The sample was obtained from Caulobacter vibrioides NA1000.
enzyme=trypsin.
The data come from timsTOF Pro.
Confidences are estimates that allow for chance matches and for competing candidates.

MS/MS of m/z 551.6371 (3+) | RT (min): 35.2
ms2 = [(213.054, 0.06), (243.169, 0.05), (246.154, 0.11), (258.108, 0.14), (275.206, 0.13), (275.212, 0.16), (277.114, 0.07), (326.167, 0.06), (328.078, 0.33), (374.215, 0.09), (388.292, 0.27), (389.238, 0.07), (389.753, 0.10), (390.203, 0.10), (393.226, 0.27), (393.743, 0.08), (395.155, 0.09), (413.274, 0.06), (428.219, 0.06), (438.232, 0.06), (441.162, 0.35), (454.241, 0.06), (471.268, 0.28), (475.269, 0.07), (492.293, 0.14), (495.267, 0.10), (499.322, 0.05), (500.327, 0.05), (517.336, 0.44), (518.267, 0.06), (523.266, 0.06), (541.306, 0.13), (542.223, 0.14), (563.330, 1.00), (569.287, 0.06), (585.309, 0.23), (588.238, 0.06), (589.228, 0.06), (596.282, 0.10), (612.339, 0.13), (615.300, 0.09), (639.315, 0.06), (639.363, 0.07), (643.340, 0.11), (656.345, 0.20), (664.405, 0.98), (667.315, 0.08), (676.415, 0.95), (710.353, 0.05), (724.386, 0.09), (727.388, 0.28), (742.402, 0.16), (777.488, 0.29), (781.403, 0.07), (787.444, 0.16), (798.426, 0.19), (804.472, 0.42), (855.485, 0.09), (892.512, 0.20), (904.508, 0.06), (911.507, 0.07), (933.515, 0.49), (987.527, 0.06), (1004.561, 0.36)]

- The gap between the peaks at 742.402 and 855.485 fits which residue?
  The observed gap, 113.083, agrees with the residue mass of leucine or isoleucine (L/I), 113.084.

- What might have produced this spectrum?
  VVLTEAELAAANPAQR
Confidence: almost certain

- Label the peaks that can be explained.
  374.215 = y3, 471.268 = y4, 585.309 = y5, 656.345 = y6, 727.388 = y7, 798.426 = y8, 911.507 = y9, 413.274 = b4, 742.402 = b7, 855.485 = b8, 454.241 = y4-NH3, 639.315 = y6-NH3, 710.353 = y7-NH3, 781.403 = y8-NH3, 724.386 = b7-H2O
Further peaks fit a co-eluting peptide: VAEQLAVFAR, 2+, precursor 552.32. Ions: 246.154 = y2, 393.226 = y3, 492.293 = y4, 563.330 = y5, 612.339 = b6, 676.415 = y6, 804.472 = y7, 933.515 = y8, 1004.561 = y9